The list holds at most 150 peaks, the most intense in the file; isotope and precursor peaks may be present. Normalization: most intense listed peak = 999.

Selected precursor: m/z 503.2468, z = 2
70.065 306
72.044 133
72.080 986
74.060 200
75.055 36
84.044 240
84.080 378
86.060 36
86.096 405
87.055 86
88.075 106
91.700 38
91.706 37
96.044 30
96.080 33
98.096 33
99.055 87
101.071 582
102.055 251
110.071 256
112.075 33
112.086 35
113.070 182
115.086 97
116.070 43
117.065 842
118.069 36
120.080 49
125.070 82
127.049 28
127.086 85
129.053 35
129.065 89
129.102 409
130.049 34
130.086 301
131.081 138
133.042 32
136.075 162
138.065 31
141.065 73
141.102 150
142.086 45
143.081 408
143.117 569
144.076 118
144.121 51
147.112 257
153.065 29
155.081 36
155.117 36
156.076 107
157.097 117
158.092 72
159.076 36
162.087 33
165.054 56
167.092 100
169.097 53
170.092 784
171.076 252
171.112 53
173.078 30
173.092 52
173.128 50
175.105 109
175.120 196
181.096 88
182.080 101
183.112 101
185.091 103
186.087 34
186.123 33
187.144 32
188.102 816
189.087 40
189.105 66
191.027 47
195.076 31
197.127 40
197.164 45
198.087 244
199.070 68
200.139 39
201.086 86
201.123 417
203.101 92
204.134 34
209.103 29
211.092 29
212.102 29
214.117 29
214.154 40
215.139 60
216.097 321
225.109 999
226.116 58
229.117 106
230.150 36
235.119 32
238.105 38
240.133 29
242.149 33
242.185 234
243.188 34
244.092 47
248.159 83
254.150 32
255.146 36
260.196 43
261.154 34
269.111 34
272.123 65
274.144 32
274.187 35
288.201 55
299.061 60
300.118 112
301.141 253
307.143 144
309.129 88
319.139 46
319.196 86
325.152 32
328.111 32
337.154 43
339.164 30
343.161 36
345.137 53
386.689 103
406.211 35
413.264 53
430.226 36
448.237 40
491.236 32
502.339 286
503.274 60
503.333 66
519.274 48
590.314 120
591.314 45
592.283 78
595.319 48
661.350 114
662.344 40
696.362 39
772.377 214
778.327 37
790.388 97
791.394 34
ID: (cam)-SAEAAAEATK, 70%
Measured neutral mass: 1004.479 Da
Marked peaks: 147.112 is y1, 248.159 is y2, 319.196 is y3, 448.237 is y4, 519.274 is y5, 590.314 is y6, 661.350 is y7, 790.388 is y8, 216.097 is b2, 345.137 is b3, 129.102 is y1-H2O, 130.086 is y1-NH3, 230.150 is y2-H2O, 430.226 is y4-H2O, 772.377 is y8-H2O, 386.689 is y8-H2O++, 198.087 is b2-H2O, 117.065 is a1, 188.102 is a2, 214.117 is int AAA, 272.123 is int AEA, 343.161 is int AEAA, 74.060 is T immonium, 84.044 is E-H2O immonium, 84.080 is K-NH3 immonium, 102.055 is E immonium, 118.069 is a1 iso1, 189.105 is a2 iso1, 591.314 is y6 iso1, 791.394 is y8 iso1

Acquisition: Protease: trypsin. Fragmentation method: HCD.